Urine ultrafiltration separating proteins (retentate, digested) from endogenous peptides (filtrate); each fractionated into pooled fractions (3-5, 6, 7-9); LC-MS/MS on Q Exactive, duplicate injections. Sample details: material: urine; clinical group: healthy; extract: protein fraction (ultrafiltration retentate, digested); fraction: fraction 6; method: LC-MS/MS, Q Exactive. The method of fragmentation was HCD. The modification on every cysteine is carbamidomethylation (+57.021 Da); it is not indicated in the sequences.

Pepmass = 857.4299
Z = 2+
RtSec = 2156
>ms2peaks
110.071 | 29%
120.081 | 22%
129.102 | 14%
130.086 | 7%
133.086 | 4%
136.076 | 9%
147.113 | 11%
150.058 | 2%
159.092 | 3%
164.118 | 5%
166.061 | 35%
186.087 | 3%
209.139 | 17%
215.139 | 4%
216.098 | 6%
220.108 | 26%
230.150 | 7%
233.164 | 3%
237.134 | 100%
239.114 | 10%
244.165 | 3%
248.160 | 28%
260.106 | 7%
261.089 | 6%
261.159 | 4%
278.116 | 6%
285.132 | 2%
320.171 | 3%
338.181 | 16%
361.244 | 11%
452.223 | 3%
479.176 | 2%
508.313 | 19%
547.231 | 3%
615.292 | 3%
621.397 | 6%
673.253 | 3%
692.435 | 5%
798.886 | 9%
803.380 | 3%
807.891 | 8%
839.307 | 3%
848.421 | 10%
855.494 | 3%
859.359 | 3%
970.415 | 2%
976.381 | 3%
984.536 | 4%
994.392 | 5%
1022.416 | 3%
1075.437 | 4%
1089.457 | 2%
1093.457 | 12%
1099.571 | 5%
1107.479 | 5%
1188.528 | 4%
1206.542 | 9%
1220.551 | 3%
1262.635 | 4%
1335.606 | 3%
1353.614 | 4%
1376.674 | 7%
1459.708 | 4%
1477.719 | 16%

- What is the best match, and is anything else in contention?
    VHTNYDEYAIFLTK (confidence 99%)

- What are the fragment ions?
  110.071: H immonium, 120.081: F immonium, 129.102: y1-H2O, 130.086: y1-NH3, 136.076: Y immonium, 147.113: y1, 209.139: a2, 215.139: int(LT), 216.098: int(TN), 230.150: y2-H2O, 233.164: int(IF-CO), 237.134: b2, 239.114: int(HT), 248.160: y2, 261.159: int(IF), 320.171: b3-H2O, 338.181: b3, 361.244: y3, 452.223: b4, 479.176: int(DEYA), 508.313: y4, 547.231: b9++, 615.292: b5, 621.397: y5, 692.435: y6, 798.886: y13-H2O++, 807.891: y13++, 848.421: parent-H2O++, 855.494: y7, 859.359: b7, 984.536: y8, 1022.416: b8, 1075.437: b9-H2O, 1093.457: b9, 1099.571: y9, 1188.528: b10-H2O, 1206.542: b10, 1262.635: y10, 1335.606: b11-H2O, 1353.614: b11, 1376.674: y11, 1459.708: y12-H2O, 1477.719: y12

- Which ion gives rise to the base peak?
  The peak at m/z 237.134 is the ion b2, which here means the first 2 residues (VH), charge 1+.